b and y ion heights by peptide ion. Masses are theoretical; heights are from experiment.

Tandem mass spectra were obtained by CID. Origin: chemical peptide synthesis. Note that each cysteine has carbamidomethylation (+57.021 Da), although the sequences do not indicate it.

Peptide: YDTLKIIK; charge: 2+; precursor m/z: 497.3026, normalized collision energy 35
147.113,0.09 = y1 | 251.192,0.19 = y4(2+) | 260.197,0.10 = y2 | 279.098,0.36 = b2
307.734,0.01 = y5(2+) | 311.166,0.01 = b5(2+) | 358.257,0.60 = y6(2+) | 367.708,0.01 = b6(2+)
373.281,0.15 = y3 | 380.145,0.12 = b3 | 415.771,0.25 = y7(2+) | 424.250,0.02 = b7(2+)
493.229,0.01 = b4 | 501.376,0.07 = y4 | 614.460,0.26 = y5 | 621.324,0.05 = b5
715.508,1.00 = y6 | 734.408,0.23 = b6 | 830.535,0.28 = y7 | 847.492,0.52 = b7

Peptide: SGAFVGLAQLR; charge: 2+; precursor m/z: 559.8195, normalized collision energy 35
175.119,0.02 = y1 | 216.098,0.05 = b3 | 288.203,0.07 = y2 | 300.695,0.01 = y5(2+)
329.206,0.01 = y6(2+) | 363.166,0.15 = b4 | 378.740,0.01 = y7(2+) | 416.262,0.18 = y3
452.274,0.08 = y8(2+) | 462.235,0.46 = b5 | 487.299,0.32 = y4 | 516.303,0.01 = y10(2+)
519.256,0.05 = b6 | 600.383,0.11 = y5 | 632.340,0.15 = b7 | 657.404,1.00 = y6
703.377,0.12 = b8 | 756.473,0.30 = y7 | 831.436,0.07 = b9 | 903.541,0.06 = y8
944.520,0.06 = b10 | 974.578,0.01 = y9 | 1031.600,0.01 = y10

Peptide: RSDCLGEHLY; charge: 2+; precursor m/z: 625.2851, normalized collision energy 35
182.081,0.01 = y1 | 244.140,0.03 = b2 | 295.165,0.02 = y2 | 345.155,0.01 = b6(2+)
359.167,0.05 = b3 | 366.190,0.01 = y6(2+) | 432.224,0.04 = y3 | 478.206,1.00 = b8(2+)
519.198,0.02 = b4 | 534.748,0.50 = b9(2+) | 547.235,0.01 = y9(2+) | 561.267,0.01 = y4
618.288,0.01 = y5 | 632.282,0.02 = b5 | 689.304,0.03 = b6 | 731.372,0.01 = y6
818.346,0.17 = b7 | 891.403,0.03 = y7 | 955.405,0.14 = b8 | 1006.430,0.01 = y8
1068.489,0.02 = b9 | 1093.462,0.01 = y9

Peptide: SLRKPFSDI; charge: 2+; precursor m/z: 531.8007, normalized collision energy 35
201.123,0.03 = b2 | 243.163,0.01 = b4(2+) | 247.129,0.02 = y2 | 291.690,0.01 = b5(2+)
334.161,0.02 = y3 | 357.224,0.07 = b3 | 365.224,0.05 = b6(2+) | 408.740,0.12 = b7(2+)
431.743,0.03 = y7(2+) | 466.253,1.00 = b8(2+) | 481.229,0.01 = y4 | 485.319,0.17 = b4
488.285,0.02 = y8(2+) | 578.282,0.09 = y5 | 582.372,0.02 = b5 | 706.377,0.04 = y6
729.441,0.13 = b6 | 816.473,0.02 = b7 | 862.478,0.03 = y7 | 931.500,0.02 = b8

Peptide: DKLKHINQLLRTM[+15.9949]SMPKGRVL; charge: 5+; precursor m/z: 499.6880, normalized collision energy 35
179.110,0.01 = b3(2+) | 191.467,0.03 = y5(3+) | 194.139,0.01 = y3(2+) | 208.127,0.01 = b5(3+)
222.650,0.01 = y4(2+) | 231.170,0.04 = y2 | 243.158,0.02 = b4(2+) | 244.129,0.03 = b2
267.499,0.01 = y7(3+) | 286.698,0.01 = y5(2+) | 296.509,0.01 = y8(3+) | 326.522,0.01 = b8(3+)
345.521,0.02 = y9(3+) | 357.213,0.03 = b3 | 364.217,0.01 = b9(3+) | 368.229,0.04 = b6(2+)
379.204,0.02 = y10(3+) | 387.271,0.01 = y3 | 400.744,0.01 = y7(2+) | 468.932,0.09 = y12(3+)
485.308,0.12 = b4 | 487.628,1.00 = b12(3+) | 489.280,0.10 = b8(2+) | 517.778,0.01 = y9(2+)
536.640,0.04 = b13(3+) | 545.822,0.03 = b9(2+) | 549.313,0.11 = y14(3+) | 568.302,0.03 = y10(2+)
572.388,0.07 = y5 | 602.364,0.02 = b10(2+) | 625.022,0.10 = y16(3+) | 641.682,0.03 = b16(3+)
646.352,0.02 = y11(2+) | 669.441,0.12 = y6 | 670.708,0.30 = y17(3+) | 680.415,0.01 = b11(2+)
702.894,0.02 = y12(2+) | 703.387,0.02 = b18(3+) | 713.406,0.02 = y18(3+) | 735.451,0.01 = b6
755.421,0.01 = b19(3+) | 759.436,0.03 = y13(2+) | 788.444,0.01 = b20(3+) | 793.799,0.01 = y20(3+)
800.481,0.01 = y7 | 804.456,0.01 = b13(2+) | 823.466,0.01 = y14(2+) | 847.972,0.03 = b14(2+)
880.487,0.02 = y15(2+) | 887.513,0.01 = y8 | 913.492,0.01 = b15(2+) | 937.029,0.01 = y16(2+)
962.019,0.01 = b16(2+) | 977.553,0.01 = b8 | 1005.559,0.01 = y17(2+) | 1054.577,0.01 = b18(2+)
1069.606,0.01 = y18(2+) | 1090.637,0.01 = b9 | 1126.148,0.01 = y19(2+) | 1135.596,0.01 = y10
1190.196,0.01 = y20(2+) | 1203.721,0.01 = b10

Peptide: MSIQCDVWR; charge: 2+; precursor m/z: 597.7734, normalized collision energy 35
175.119,0.03 = y1 | 219.080,0.07 = b2 | 288.150,0.01 = y4(2+) | 332.164,0.06 = b3
361.198,0.36 = y2 | 368.166,0.01 = y5(2+) | 432.195,0.18 = y6(2+) | 460.222,0.25 = b4
460.267,0.25 = y3 | 488.737,0.72 = y7(2+) | 532.253,0.14 = y8(2+) | 575.294,0.23 = y4
620.253,0.03 = b5 | 735.280,1.00 = b6 | 735.324,1.00 = y5 | 834.348,0.08 = b7
863.383,0.83 = y6 | 976.467,0.22 = y7 | 1020.428,0.06 = b8 | 1063.499,0.16 = y8

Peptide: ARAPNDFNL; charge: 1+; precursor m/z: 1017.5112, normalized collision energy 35
299.183,0.01 = b3 | 393.213,0.01 = y3 | 508.240,0.01 = y4 | 510.278,0.03 = b5
622.283,0.01 = y5 | 625.305,1.00 = b6 | 719.336,0.06 = y6 | 772.374,0.04 = b7
790.373,0.06 = y7 | 886.417,0.07 = b8 | 946.474,0.01 = y8

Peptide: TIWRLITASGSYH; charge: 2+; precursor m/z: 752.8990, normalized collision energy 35
215.139,0.01 = b2 | 311.135,0.01 = y6(2+) | 319.140,0.11 = y2 | 392.247,0.01 = b6(2+)
401.218,0.01 = b3 | 406.172,0.05 = y3 | 418.201,0.01 = y8(2+) | 463.194,0.11 = y4
478.290,0.03 = b8(2+) | 550.226,0.25 = y5 | 550.317,0.25 = b10(2+) | 557.319,0.08 = b4
621.263,0.21 = y6 | 645.833,0.31 = y11(2+) | 670.404,0.09 = b5 | 675.364,0.11 = b12(2+)
702.375,0.05 = y12(2+) | 722.310,0.63 = y7 | 783.488,0.44 = b6 | 835.394,0.07 = y8
884.535,0.17 = b7 | 948.479,0.07 = y9 | 955.572,0.35 = b8 | 1042.604,0.19 = b9
1099.626,0.13 = b10 | 1104.580,0.03 = y10 | 1186.658,0.23 = b11 | 1290.659,0.04 = y11
1349.721,1.00 = b12

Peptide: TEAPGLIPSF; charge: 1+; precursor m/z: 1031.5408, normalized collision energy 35
302.135,0.01 = b3 | 350.171,0.03 = y3 | 399.187,0.01 = b4 | 456.209,0.01 = b5
463.255,0.04 = y4 | 569.293,0.05 = b6 | 576.339,0.01 = y5 | 633.361,0.01 = y6
682.377,1.00 = b7 | 730.413,0.34 = y7 | 779.430,0.01 = b8 | 801.451,0.10 = y8
866.462,0.04 = b9

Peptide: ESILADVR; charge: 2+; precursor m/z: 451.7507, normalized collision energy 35
175.119,0.09 = y1 | 217.082,0.02 = b2 | 230.629,0.01 = y4(2+) | 274.187,0.39 = y2
287.171,0.03 = y5(2+) | 330.166,0.05 = b3 | 343.713,0.09 = y6(2+) | 387.229,0.01 = y7(2+)
389.214,1.00 = y3 | 443.250,0.93 = b4 | 460.251,0.91 = y4 | 514.287,0.02 = b5
573.336,0.37 = y5 | 629.314,0.08 = b6 | 686.420,0.06 = y6 | 728.383,0.01 = b7
773.452,0.01 = y7